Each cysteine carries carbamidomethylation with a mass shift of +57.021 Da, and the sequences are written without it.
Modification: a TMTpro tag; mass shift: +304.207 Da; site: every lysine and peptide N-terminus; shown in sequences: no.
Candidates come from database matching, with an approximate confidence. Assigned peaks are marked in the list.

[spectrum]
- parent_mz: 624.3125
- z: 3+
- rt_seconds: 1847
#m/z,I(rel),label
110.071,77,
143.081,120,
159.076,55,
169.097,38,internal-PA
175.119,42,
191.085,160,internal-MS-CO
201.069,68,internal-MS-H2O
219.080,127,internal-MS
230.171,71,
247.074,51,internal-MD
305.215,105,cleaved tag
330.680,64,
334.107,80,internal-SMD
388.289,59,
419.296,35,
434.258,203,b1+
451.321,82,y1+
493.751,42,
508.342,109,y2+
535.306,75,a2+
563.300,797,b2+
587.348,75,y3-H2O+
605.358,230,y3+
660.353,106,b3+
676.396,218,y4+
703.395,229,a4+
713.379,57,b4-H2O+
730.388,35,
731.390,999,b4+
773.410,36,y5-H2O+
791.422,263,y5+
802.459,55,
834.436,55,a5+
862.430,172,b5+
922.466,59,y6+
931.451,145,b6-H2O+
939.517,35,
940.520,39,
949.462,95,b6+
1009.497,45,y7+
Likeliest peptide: EEPAMSMDAN(-17.03)GK
Probability: 0.75
Other possibilities: something unlisted - 0.25

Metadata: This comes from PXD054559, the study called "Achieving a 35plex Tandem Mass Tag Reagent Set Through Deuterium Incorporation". Sample source (organism): Homo sapiens. The peptides come from proteins digested with trypsin. The fragmentation method was HCD.